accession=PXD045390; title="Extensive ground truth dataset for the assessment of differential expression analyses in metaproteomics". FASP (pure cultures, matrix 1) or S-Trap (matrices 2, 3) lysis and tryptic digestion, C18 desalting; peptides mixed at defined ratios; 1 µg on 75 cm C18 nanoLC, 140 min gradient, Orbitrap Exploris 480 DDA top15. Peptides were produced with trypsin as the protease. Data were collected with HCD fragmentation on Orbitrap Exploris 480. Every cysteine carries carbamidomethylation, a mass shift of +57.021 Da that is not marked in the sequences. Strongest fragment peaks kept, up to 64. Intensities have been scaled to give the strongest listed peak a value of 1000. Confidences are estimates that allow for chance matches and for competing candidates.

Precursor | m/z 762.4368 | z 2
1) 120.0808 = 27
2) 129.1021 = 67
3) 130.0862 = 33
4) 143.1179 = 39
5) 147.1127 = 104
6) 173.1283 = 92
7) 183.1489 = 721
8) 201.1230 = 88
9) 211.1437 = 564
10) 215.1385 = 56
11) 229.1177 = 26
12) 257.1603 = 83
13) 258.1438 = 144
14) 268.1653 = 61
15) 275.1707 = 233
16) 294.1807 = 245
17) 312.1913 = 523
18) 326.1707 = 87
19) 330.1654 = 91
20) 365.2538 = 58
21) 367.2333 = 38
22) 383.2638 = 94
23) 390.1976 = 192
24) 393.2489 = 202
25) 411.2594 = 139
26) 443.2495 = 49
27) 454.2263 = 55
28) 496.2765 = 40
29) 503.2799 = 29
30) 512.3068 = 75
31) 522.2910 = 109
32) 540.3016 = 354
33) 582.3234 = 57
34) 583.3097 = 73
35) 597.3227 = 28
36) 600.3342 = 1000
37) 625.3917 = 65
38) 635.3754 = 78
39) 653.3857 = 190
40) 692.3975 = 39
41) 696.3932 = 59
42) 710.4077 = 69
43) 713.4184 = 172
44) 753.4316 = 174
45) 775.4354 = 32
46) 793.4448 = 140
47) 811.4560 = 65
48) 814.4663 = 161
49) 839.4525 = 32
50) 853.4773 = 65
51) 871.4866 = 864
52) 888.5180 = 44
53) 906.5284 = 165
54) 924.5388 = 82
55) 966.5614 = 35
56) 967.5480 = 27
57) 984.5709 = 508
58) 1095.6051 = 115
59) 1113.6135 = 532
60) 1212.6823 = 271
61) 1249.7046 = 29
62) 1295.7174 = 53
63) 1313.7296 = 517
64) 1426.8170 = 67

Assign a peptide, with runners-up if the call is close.
PLTVELGTLPIDQK 99%

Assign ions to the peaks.
y1-18 129.1021, y1-17 130.0862, y1 147.1127, int(TV-28) 173.1283, a2 183.1489, int(TV) 201.1230, b2 211.1437, int(LT) 215.1385, int(VE) 229.1177, y2-18 257.1603, y2-17 258.1438, y2 275.1707, b3-18 294.1807, b3 312.1913, int(PID) 326.1707, int(TVE) 330.1654, a4 383.2638, y3 390.1976, b4-18 393.2489, b4 411.2594, int(LTVE) 443.2495, int(PIDQ) 454.2263, y4 503.2799, a5 512.3068, b5-18 522.2910, b5 540.3016, y5-18 582.3234, y5-17 583.3097, y5 600.3342, a6 625.3917, b6-18 635.3754, b6 653.3857, b7-18 692.3975, y6-17 696.3932, b7 710.4077, y6 713.4184, precursor-18(2+) 753.4316, b8-18 793.4448, b8 811.4560, y7 814.4663, y8-18 853.4773, y8 871.4866, b9-18 906.5284, b9 924.5388, y9-18 966.5614, y9-17 967.5480, y9 984.5709, y10-18 1095.6051, y10 1113.6135, y11 1212.6823, b12 1249.7046, y12-18 1295.7174, y12 1313.7296, y13 1426.8170

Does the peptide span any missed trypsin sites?
There are none.

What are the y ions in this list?
y1, y2, y3, y4, y5, y6, y7, y8, y9, y10, y11, y12 and y13.

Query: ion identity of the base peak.
The ion observed at m/z 600.3342 is y5. It represents the last 5 residues (PIDQK), charge 1+.